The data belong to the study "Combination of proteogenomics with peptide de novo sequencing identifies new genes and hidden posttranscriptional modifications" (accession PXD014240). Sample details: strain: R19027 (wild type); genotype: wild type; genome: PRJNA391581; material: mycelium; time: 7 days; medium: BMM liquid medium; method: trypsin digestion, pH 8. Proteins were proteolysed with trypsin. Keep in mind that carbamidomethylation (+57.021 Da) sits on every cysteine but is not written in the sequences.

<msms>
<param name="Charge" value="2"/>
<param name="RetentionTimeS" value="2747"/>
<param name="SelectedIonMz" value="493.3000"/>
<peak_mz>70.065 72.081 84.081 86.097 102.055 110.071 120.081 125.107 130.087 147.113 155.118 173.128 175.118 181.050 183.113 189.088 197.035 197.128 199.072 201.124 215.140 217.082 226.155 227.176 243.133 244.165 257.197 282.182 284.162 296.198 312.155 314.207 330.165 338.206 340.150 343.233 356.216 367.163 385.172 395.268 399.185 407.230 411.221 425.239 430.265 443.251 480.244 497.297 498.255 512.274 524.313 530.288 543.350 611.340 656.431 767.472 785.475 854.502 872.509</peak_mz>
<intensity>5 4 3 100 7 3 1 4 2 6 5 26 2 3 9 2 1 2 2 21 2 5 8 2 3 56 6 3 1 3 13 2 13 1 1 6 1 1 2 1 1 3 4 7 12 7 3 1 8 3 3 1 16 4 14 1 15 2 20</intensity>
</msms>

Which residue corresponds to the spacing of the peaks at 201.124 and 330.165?
The residue matching the gap of 129.041 is glutamate (E), residue mass 129.043.

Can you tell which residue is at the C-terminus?
Lysine, symbol K.

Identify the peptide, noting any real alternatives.
LSELLSVPK, very high, 99%

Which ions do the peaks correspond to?
86.097 is L/I immonium, 244.165 is y2+, 173.128 is a2+, 201.124 is b2+, 872.509 is y8+, 543.350 is y5+, 785.475 is y7+, 656.431 is y6+, 312.155 is b3-H2O+, 330.165 is b3+, 430.265 is y4+, 183.113 is b2-H2O+, 226.155 is y2-H2O+, 102.055 is E immonium, 425.239 is b4-H2O+, 443.251 is b4+, 147.113 is y1+, 343.233 is y3+, 70.065 is P immonium, 217.082 is int. SE, 72.081 is V immonium, 243.133 is int. EL, 84.081 is K-NH3 immonium, 296.198 is int. LLS-H2O, 854.502 is y8-H2O+, 215.140 is int. EL-CO, 189.088 is int. SE-CO, 314.207 is int. LLS, 199.072 is int. SE-H2O, 197.128 is int. VP, 227.176 is int. LL, 130.087 is y1-NH3+, 767.472 is y7-H2O+, 338.206 is int. ELL-H2O, 356.216 is int. ELL, 284.162 is int. SVP

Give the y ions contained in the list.
y1, y2, y3, y4, y5, y6, y7 and y8.

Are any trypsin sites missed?
Missed cleavages: none.